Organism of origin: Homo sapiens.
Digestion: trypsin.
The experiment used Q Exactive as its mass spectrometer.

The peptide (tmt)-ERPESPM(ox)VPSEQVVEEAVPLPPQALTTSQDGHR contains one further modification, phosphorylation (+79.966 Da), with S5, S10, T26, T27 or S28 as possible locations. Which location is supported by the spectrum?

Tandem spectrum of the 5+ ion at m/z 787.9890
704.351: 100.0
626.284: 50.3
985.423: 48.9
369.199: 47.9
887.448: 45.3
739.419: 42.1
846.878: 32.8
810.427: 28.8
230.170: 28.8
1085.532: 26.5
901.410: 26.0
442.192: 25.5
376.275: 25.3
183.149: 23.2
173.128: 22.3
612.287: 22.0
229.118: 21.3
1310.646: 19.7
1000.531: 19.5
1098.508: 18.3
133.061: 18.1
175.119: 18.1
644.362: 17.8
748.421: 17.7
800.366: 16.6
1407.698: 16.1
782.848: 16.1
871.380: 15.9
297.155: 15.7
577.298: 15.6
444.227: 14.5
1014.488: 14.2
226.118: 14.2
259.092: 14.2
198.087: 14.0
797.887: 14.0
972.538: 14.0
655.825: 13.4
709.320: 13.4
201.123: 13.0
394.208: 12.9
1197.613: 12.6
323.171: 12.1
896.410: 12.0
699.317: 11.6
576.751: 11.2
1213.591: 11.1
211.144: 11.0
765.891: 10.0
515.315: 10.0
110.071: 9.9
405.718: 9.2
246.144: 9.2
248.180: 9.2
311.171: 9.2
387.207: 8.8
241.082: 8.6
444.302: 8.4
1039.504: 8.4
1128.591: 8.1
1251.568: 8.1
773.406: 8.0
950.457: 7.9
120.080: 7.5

The site is S5: (tmt)-ERPES(ph)PM(ox)VPSEQVVEEAVPLPPQALTTSQDGHR. With the modification on S5 there is a fit to b7++ at 576.751, b8++ at 626.284 and b8 at 1251.568; with it on S10 there is not. The ion evidence from b8++ at 626.284, y13++ at 704.351 and b12++ at 846.878 matches a modified S5 and not a modification on T26. Compatible with b8++ at 626.284, y13++ at 704.351 and b12++ at 846.878: S5. Not compatible: T27.

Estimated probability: 99%
What each peak is: [(110.071, "imm. H"), (175.119, "y1"), (183.149, "internal PL-CO"), (201.123, "internal VE-CO"), (211.144, "internal PL"), (226.118, "internal PQ"), (229.118, "internal VE"), (230.170, "tag ion"), (241.082, "internal EE-H2O"), (259.092, "internal EE"), (297.155, "internal PQA"), (323.171, "internal PPQ"), (369.199, "y3"), (394.208, "internal PPQA"), (405.718, "b5-H3PO4++"), (442.192, "internal PSEQ"), (515.315, "b2"), (576.751, "b7++"), (577.298, "b8-H3PO4++"), (612.287, "y5"), (626.284, "b8++"), (655.825, "y12++"), (699.317, "y6"), (704.351, "y13++"), (709.320, "b10-H2O++"), (782.848, "b11++"), (797.887, "b12-H3PO4++"), (800.366, "y7"), (810.427, "b5-H3PO4"), (846.878, "b12++"), (896.410, "b13++"), (901.410, "y8"), (1014.488, "y9"), (1085.532, "y10"), (1213.591, "y11"), (1251.568, "b8"), (1310.646, "y12"), (1407.698, "y13")]